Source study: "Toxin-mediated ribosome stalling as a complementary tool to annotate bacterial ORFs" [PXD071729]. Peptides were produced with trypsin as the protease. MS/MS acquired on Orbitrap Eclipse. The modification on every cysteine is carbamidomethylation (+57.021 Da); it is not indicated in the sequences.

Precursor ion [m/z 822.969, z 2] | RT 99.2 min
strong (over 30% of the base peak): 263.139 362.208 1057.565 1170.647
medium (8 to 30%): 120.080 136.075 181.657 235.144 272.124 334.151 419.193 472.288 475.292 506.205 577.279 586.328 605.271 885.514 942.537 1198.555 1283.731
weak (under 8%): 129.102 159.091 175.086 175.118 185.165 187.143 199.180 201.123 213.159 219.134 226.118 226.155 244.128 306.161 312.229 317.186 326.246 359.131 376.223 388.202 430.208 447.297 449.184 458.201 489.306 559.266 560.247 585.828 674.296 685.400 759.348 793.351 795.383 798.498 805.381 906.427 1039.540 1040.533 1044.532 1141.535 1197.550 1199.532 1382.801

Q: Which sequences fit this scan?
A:
1. YVVLIN[Deamidated]GSLVNPSLR 0.99

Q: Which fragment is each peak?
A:
Y immonium	136.075
y1	175.118
int. VL-CO	185.165
int. SL	201.123
int. VL	213.159
a2	235.144
b2	263.139
int. VVL	312.229
int. VLI	326.246
b3	362.208
a4	447.297
y4	472.288
b4	475.292
y11^2	585.828
y5	586.328
y6	685.400
y8	885.514
y9	942.537
y10-NH3	1040.533
y10	1057.565
y11	1170.647
y12	1283.731
y13	1382.801

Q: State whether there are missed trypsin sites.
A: No, none.

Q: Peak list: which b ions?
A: b2, b3 and b4.

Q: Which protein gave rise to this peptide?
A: Phthiodiolone/phenolphthiodiolone dimycocerosates ketoreductase (Rv2951c, P9WIB7), residues 348 to 362.

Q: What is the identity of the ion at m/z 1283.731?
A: At m/z 1283.731 the ion is y12, which denotes the last 12 residues (LINGSLVNPSLR), charge 1+.